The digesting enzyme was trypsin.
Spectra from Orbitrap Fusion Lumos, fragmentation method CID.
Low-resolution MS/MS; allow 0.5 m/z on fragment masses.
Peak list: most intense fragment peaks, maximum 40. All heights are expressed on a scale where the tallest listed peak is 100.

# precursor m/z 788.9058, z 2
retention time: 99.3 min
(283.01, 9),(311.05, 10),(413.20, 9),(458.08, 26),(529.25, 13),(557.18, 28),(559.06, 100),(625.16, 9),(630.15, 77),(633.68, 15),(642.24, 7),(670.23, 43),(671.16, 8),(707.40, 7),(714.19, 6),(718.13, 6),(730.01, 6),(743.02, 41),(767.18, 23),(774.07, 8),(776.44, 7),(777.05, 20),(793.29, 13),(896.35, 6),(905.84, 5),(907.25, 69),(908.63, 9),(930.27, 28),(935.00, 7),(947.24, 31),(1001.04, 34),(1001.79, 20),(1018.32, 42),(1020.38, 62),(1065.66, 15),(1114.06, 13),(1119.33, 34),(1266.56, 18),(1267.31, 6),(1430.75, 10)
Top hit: YFFVLNYAPESVK
Match confidence: 0.99
Modifications: none
Theoretical neutral mass: 1575.7973 Da
Bonds covered: 9 of 12
Observed mass: 1575.797 Da
Ions assigned: 559.06 (y5); 630.15 (y6); 793.29 (y7); 907.25 (y8); 1020.38 (y9); 1119.33 (y10); 1266.56 (y11); 633.68 (y11++); 707.40 (y12++); 311.05 (b2); 458.08 (b3); 557.18 (b4); 670.23 (b5); 947.24 (b7); 1018.32 (b8); 1430.75 (b12); 776.44 (y7-NH3); 767.18 (b6-NH3); 930.27 (b7-NH3); 283.01 (a2); 529.25 (a4); 642.24 (a5); 671.16 (b5 M+1)